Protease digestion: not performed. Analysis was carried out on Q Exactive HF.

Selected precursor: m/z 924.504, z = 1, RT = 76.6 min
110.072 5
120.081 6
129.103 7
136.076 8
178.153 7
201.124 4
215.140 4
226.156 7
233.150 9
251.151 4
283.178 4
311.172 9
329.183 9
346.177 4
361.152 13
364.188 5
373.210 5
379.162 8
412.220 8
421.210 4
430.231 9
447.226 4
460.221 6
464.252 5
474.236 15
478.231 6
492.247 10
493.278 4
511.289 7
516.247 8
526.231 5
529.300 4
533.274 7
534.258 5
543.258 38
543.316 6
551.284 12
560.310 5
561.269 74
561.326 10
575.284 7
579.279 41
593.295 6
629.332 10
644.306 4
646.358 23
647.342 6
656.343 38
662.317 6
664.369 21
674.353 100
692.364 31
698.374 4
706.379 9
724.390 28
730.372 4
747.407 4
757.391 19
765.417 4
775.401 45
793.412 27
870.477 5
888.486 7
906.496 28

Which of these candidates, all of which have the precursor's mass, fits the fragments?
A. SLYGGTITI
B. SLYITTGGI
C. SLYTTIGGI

Candidate A. Counting the matched b and y ions gives 10 for A, 5 for B and 5 for C.

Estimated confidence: confident
Peaks accounted for:
136.076 Y immonium
201.124 b2
215.140 y2-H2O
233.150 y2
329.183 int. GGTI
364.188 b3
373.210 int. GTIT
379.162 int. YGGT
421.210 b4
460.221 b5-H2O
478.231 b5
543.316 y6-H2O
551.284 a6
561.269 b6-H2O
561.326 y6
579.279 b6
664.369 a7
674.353 b7-H2O
692.364 b7
706.379 y7-H2O
724.390 y7
765.417 a8
775.401 b8-H2O
793.412 b8
906.496 precursor-H2O